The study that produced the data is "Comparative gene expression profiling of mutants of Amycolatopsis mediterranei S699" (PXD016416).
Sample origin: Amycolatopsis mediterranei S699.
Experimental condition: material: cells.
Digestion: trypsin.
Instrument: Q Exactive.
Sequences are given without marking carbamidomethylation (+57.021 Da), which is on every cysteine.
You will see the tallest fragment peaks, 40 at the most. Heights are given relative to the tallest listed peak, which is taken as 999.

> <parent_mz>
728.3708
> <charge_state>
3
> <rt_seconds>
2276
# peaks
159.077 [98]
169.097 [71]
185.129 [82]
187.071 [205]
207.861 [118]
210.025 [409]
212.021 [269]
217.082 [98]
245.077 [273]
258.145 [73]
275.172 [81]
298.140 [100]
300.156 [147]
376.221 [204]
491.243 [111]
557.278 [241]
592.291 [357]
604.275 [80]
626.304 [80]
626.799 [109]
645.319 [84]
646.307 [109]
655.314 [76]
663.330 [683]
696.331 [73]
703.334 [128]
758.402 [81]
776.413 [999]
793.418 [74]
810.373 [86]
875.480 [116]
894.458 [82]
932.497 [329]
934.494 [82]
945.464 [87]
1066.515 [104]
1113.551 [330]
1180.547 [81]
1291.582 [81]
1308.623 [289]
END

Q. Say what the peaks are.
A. 275.172 is y2 +QK, 376.221 is y3 +T, 491.243 is y4 +D, 592.291 is y5 +T, 663.330 is y6 +A, 776.413 is y7 +L, 875.480 is y8 +V, 932.497 is y9 +G, 645.319 is y13(2+), 187.071 is b2 +GE, 300.156 is b3 +L, 793.418 is b8, 894.458 is b9 +T, 1066.515 is b11 +GD, 1180.547 is b12 +N, 626.304 is b13(2+) +A, 1308.623 is b14 +G, 258.145 is y2-NH3, 646.307 is y6-NH3, 758.402 is y7-H2O, 1291.582 is b14-NH3, 159.077 is a2, 185.129 is internal LA, 217.082 is internal TD

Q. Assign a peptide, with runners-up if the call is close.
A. GELAATHLTGDNAGVLATDTQK
Certainty: confident, 99%

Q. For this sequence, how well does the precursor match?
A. The theoretical value, m/z 728.3695, yields a relative error of +1.8 ppm.